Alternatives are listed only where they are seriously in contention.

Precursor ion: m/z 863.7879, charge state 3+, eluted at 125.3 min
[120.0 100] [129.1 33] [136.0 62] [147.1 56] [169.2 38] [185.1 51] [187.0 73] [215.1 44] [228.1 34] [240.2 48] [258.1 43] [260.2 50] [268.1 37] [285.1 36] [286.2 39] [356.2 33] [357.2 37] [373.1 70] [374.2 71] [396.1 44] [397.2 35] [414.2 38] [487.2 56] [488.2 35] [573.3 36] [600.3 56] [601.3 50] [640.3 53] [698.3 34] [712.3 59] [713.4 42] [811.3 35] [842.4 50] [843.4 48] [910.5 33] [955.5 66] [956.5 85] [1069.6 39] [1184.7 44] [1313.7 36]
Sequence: LYNVHAIVAGEDFTDEIQ(deam)SLLIK
ID confidence: fair, 65%
Lower-ranked matches: LYNVHAIVAGEDFTDEIQSLLIK selected as M+1 - speculative, 15%; other - speculative, 20%
Measured neutral mass: 2588.342 Da
Annotated peaks for the leading candidate: 120.0 [imm. F]; 373.1 [y3]; 136.0 [imm. Y]; 712.3 [y12^2]; 147.1 [y1]; 260.2 [y2]; 573.3 [y5]; 811.3 [b7]; 698.3 [b6]; 129.1 [y1-H2O]; 910.5 [b8]

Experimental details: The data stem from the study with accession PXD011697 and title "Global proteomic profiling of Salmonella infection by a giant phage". Species sampled: Salmonella phage SPN3US. Recorded for this sample: material: cells; medium: M9CA medium with glucose. Cleavage enzyme: trypsin. Tandem mass spectra were obtained on Orbitrap Fusion Lumos. The fragment scans are low resolution (about ±0.5 m/z).